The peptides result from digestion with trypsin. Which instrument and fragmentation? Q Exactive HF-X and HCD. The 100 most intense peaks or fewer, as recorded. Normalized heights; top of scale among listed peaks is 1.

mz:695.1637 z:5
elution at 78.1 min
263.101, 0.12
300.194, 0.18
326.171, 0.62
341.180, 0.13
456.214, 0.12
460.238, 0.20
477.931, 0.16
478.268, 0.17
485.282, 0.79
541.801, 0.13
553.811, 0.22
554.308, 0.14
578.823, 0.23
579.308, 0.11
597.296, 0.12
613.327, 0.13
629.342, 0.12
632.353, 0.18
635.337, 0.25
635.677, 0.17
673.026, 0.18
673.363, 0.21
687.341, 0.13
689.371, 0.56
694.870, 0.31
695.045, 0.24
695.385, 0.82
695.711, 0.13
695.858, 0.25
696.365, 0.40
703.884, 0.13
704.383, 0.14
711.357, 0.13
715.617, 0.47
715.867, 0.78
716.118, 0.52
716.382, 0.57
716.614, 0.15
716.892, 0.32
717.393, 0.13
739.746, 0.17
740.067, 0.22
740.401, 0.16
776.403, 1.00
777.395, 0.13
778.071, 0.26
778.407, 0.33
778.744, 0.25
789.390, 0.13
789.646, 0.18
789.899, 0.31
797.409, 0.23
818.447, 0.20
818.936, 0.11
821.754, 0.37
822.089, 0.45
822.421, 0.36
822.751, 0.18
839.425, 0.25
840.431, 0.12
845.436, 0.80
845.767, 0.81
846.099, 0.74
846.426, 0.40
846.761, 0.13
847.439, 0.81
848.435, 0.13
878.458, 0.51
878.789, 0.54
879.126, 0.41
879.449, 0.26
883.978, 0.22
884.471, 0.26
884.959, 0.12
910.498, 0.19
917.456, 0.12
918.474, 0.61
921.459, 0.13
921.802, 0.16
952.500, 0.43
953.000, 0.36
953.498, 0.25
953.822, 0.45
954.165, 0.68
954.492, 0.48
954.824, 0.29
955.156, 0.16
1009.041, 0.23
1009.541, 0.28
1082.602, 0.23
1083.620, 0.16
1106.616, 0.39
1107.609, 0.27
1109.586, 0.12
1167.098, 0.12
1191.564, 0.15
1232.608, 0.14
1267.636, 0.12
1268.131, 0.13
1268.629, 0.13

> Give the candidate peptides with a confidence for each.
SLVQANPEVAMDSIIHMTQHISPTQRAEVIR, probability 99%

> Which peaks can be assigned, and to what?
* 578.823 = y10²⁺
* 703.884 = y12²⁺
* 818.447 = y14²⁺
* 883.978 = y15²⁺
* 952.500 = y16²⁺
* 635.337 = y16³⁺
* 1009.041 = y17²⁺
* 673.026 = y17³⁺
* 739.746 = y19³⁺
* 778.071 = y20³⁺
* 821.754 = y21³⁺
* 1267.636 = y22²⁺
* 845.436 = y22³⁺
* 878.458 = y23³⁺
* 921.459 = y24³⁺
* 300.194 = b3
* 613.327 = b6
* 839.425 = b8
* 478.268 = y8-NH3²⁺
* 326.171 = internal PEV
* 635.677 = y16³⁺ iso1
* 673.363 = y17³⁺ iso1
* 704.383 = y12²⁺ iso1
* 778.407 = y20³⁺ iso1
* 778.744 = y20³⁺ iso2
* 822.089 = y21³⁺ iso1
* 822.421 = y21³⁺ iso2
* 822.751 = y21³⁺ iso3
* 840.431 = b8 iso1
* 845.767 = y22³⁺ iso1
* 846.099 = y22³⁺ iso2
* 846.426 = y22³⁺ iso3
* 878.789 = y23³⁺ iso1
* 879.126 = y23³⁺ iso2
* 921.802 = y24³⁺ iso1
* 953.000 = y16²⁺ iso1
* 953.498 = y16²⁺ iso2
* 1009.541 = y17²⁺ iso1
* 1268.131 = y22²⁺ iso1
* 1268.629 = y22²⁺ iso2

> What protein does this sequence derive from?
Acetyl-CoA carboxylase 1 (ACACA, Q13085), residues 2306 to 2336.

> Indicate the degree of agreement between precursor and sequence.
The mass error is +1.7 ppm, as the calculated m/z is 695.1625.

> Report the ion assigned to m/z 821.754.
The annotation at m/z 821.754 is y21³⁺, which stands for the last 21 residues (MDSIIHMTQHISPTQRAEVIR), charge 3+.

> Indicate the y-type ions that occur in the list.
y10, y12, y14, y15, y16, y17, y19, y20, y21, y22, y23 and y24.